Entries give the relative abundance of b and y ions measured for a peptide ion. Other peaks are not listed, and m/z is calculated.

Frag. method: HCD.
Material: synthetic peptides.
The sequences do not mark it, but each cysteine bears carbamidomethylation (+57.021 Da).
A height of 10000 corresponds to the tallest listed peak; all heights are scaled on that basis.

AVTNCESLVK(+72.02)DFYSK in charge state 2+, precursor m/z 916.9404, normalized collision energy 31
```text
147.113:3962 y1
171.113:3254 b2
234.145:5303 y2
272.160:4988 b3
386.203:2461 b4
397.208:4602 y3
544.277:4363 y4
659.304:4248 y5
800.372:632 b13(2+)
859.420:10000 y6
958.488:4211 y7
1071.572:3220 y8
1158.604:5732 y9
1174.577:437 b10
1287.647:2700 y10
```

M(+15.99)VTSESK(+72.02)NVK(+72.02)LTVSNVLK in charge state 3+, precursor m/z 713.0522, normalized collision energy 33
```text
147.113:5381 y1
247.111:3381 b2
260.197:2898 y2
348.159:1908 b3
473.308:1036 y4
483.216:1553 b8(2+)
560.340:4263 y5
651.265:1064 b6
659.409:2585 y6
760.456:9302 y7
789.408:1204 b13(2+)
851.382:833 b7
873.540:10000 y8
1064.493:4983 b9
1073.656:5889 y9
```

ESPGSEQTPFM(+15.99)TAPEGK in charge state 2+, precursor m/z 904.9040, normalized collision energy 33
```text
147.113:1230 y1
204.134:3313 y2
217.082:640 b2
371.156:2676 b4
430.230:10000 y4
501.267:1608 y5
602.314:1203 y6
796.867:2089 y15(2+)
896.418:649 y8
993.471:4656 y9
1094.519:1213 y10
```

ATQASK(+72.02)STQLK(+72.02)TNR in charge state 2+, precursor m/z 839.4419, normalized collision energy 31
```text
173.092:1110 b2
175.119:1803 y1
289.162:2029 y2
301.151:5464 b3
372.188:4146 b4
390.210:5601 y3
424.211:1254 b8(2+)
459.220:1300 b5
466.762:86 y7(2+)
488.241:94 b9(2+)
510.278:131 y8(2+)
590.326:4822 y4
653.852:213 y10(2+)
659.336:392 b6
703.410:3118 y5
746.368:817 b7
753.400:249 y12(2+)
831.468:3767 y6
847.416:27 b8
932.516:5015 y7
975.474:157 b9
1019.548:10000 y8
1088.558:344 b10
1219.664:5547 y9
1288.674:767 b11
1306.696:6060 y10
1377.733:4187 y11
1505.792:479 y12
```

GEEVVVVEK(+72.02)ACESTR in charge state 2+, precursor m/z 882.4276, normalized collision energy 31
```text
175.119:7334 y1
187.071:6719 b2
276.167:693 y2
316.114:10000 b3
363.199:2491 y3
415.182:8203 b4
492.241:1388 y4
514.251:8633 b5
526.737:510 y8(2+)
613.319:1497 b6
625.806:623 y10(2+)
636.811:599 b11(2+)
712.388:1189 b7
1401.657:649 b12
```

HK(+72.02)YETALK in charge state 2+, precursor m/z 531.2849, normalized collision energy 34
```text
147.113:5557 y1
260.197:1792 y2
331.234:1483 y3
338.182:10000 b2
366.172:394 b5(2+)
401.690:280 b6(2+)
501.246:2510 b3
561.324:1879 y5
724.388:6636 y6
731.336:2563 b5
802.373:8081 b6
915.457:1693 b7
```

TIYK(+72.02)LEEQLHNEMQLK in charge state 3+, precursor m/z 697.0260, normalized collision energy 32
```text
147.113:7856 y1
215.139:10000 b2
260.152:784 y4(2+)
260.197:3193 y2
378.202:204 b3
388.255:1649 y3
519.296:3276 y4
570.795:189 y9(2+)
578.318:592 b4
635.316:1173 y10(2+)
699.838:1576 y11(2+)
721.370:190 b11(2+)
756.380:6343 y12(2+)
762.381:1002 y6
856.438:5952 y13(2+)
899.440:4011 y7
915.441:373 b14(2+)
937.969:1246 y14(2+)
1012.524:686 y8
1269.626:2358 y10
1398.668:273 y11
1511.752:1678 y12
```

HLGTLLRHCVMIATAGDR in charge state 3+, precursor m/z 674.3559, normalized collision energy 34
```text
175.119:1395 y1
251.150:766 b2
308.172:1025 b3
409.219:616 b4
522.303:313 b5
594.327:138 b10(2+)
750.382:104 y13(2+)
806.924:161 y14(2+)
857.448:537 y15(2+)
866.461:10000 b16(2+)
885.959:135 y16(2+)
923.974:121 b17(2+)
933.482:139 y9
```

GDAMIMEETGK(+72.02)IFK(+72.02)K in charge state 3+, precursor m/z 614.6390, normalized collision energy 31
```text
147.113:7603 y1
173.056:2798 b2
244.093:10000 b3
304.194:546 y4(2+)
347.229:8433 y2
375.133:2698 b4
432.763:718 y6(2+)
483.287:292 y7(2+)
488.217:1919 b5
494.297:8633 y3
607.381:9106 y4
618.268:390 b11(2+)
677.850:128 y10(2+)
734.392:1106 y11(2+)
748.300:77 b7
748.344:826 b13(2+)
848.402:472 b14(2+)
864.519:3704 y6
877.343:382 b8
965.567:1782 y7
978.391:198 b9
1094.609:1561 y8
1223.652:925 y9
1354.692:187 y10
```

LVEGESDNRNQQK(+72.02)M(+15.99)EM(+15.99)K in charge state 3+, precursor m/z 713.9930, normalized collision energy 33
```text
147.113:2629 y1
213.160:10000 b2
294.148:3306 y2
423.191:1353 y3
570.226:1260 y4
705.827:2773 y10(2+)
763.340:1213 y11(2+)
806.856:3181 y12(2+)
859.394:2208 b14(2+)
899.888:5010 y14(2+)
923.915:6499 b15(2+)
964.410:8052 y15(2+)
1013.944:1864 y16(2+)
```

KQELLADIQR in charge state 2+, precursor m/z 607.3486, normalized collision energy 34
```text
175.119:4314 y1
257.161:1070 b2
303.178:364 y2
342.208:229 b6(2+)
386.203:830 b3
416.262:3845 y3
499.287:438 b4
531.289:1566 y4
602.326:4238 y5
612.372:445 b5
715.410:4993 y6
798.436:561 b7
828.494:5020 y7
957.536:10000 y8
1085.595:6123 y9
```

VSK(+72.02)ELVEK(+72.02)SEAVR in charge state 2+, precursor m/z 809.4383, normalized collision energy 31
```text
175.119:3474 y1
187.108:651 b2
274.187:997 y2
345.224:1676 y3
381.211:104 y6(2+)
387.224:1302 b3
429.234:580 b7(2+)
474.267:1420 y4
516.266:2966 b4
551.809:111 y9(2+)
561.299:4717 y5
616.330:68 y10(2+)
629.350:778 b5
716.388:279 y11(2+)
722.383:35 b12(2+)
728.419:357 b6
761.415:3694 y6
857.461:169 b7
890.458:10000 y7
989.526:8701 y8
1102.610:6021 y9
1231.653:4631 y10
1344.689:151 b11
1431.769:668 y11
1443.758:125 b12
1518.801:235 y12
```

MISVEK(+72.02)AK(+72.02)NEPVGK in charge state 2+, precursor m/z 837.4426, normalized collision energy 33
```text
147.113:3015 y1
204.134:4812 y2
245.132:5015 b2
303.203:629 y3
332.164:3113 b3
400.255:10000 y4
422.232:3257 y7(2+)
516.276:1271 b8(2+)
529.298:1470 y5
643.341:3691 y6
715.380:520 y12(2+)
843.457:4575 y7
914.494:6616 y8
1114.610:3613 y9
1243.653:4097 y10
1342.721:940 y11
1429.753:4387 y12
```